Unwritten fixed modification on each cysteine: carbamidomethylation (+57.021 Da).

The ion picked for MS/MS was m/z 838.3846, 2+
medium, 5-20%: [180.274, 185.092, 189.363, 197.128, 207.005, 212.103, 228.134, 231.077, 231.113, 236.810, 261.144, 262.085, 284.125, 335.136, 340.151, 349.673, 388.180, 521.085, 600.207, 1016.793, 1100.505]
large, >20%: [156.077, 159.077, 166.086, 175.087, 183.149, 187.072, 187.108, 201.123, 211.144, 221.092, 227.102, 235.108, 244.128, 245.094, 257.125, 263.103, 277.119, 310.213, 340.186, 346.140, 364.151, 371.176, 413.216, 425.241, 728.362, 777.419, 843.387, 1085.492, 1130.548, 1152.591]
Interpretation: DFTCPIVDSVEGVTH, 99%
PTMs: only the fixed ones | Explained intensity: 43% | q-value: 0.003 | Source protein: glutamate--tRNA ligase (ears-1, Q23315) | Residues: 374-388 | Organism: Caenorhabditis elegans | Specificity: one end was not made by the enzyme | Stretches of unproven order: D1-F2, P5-V7, S9-E11, G12-V13
Identified fragments: y_1 at 156.077 | y_2 at 257.125 | y_4 at 413.216 | y_7 at 728.362 | y_8 at 843.387 | y_11 at 1152.591 | b_2 at 263.103 | b_3 at 364.151 | b_2-H2O at 245.094 | b_3-H2O at 346.140 | a_2 at 235.108 | internal PIV at 310.213 | internal CPI at 371.176 | internal PIVD at 425.241

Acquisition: The sample is from Caenorhabditis elegans. Sample conditions: strain: syp-4::ha(ie29); gfp::cosa-1(meIs8); genotype: HA-tagged SYP-4, GFP-tagged COSA-1; material: meiotic nuclei from germline; time: young adult (48 hours after L1); medium: peptone-enriched nematode growth medium with E. coli OP50; treatment: bait: anti-HA antibody (SYP-4::HA); extract: anti-HA immunoprecipitation, in-gel digestion. Cleavage enzyme: chymotrypsin.